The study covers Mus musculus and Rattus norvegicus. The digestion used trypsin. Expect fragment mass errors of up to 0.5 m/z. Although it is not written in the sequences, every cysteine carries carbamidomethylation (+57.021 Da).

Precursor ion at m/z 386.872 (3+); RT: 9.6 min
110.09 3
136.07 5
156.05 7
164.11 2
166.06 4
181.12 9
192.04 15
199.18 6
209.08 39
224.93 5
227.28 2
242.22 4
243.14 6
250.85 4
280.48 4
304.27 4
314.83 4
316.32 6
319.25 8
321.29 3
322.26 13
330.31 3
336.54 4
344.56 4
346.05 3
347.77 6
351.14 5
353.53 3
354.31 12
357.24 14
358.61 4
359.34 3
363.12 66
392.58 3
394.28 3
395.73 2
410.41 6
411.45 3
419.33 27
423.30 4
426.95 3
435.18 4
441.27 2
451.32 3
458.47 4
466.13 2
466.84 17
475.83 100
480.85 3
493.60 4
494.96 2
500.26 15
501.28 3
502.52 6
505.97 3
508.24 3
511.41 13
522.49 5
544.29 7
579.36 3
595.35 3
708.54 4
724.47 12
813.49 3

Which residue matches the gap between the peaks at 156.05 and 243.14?
Between the peaks lies a gap of 87.09, matching serine (S), for which the residue mass is 87.03.

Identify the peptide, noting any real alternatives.
- AHILSHKESH | 99%

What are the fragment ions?
156.05 y1+ +H | 243.14 y2+ +S | 500.26 y4+ +KE | 319.25 y5++ +H | 724.47 y6+ +S | 419.33 y7++ +L | 475.83 y8++ +I | 544.29 y9++ +H | 209.08 b2+ +AH | 322.26 b3+ +I | 330.31 b6++ +LSH | 394.28 b7++ +K | 466.84 y8-H2O++ | 181.12 a2+ | 363.12 y6++ or y9+++ | 110.09 imm H | 501.28 y4+ isotope

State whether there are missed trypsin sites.
Cleavage did not occur after K7; the total is 1.

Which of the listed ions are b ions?
b2, b3, b6 and b7.

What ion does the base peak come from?
Identity of m/z 475.83: y8++ - the last 8 residues (ILSHKESH), charge 2+.

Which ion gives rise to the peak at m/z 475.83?
For m/z 475.83, the assignment is y8++: the last 8 residues (ILSHKESH), charge 2+.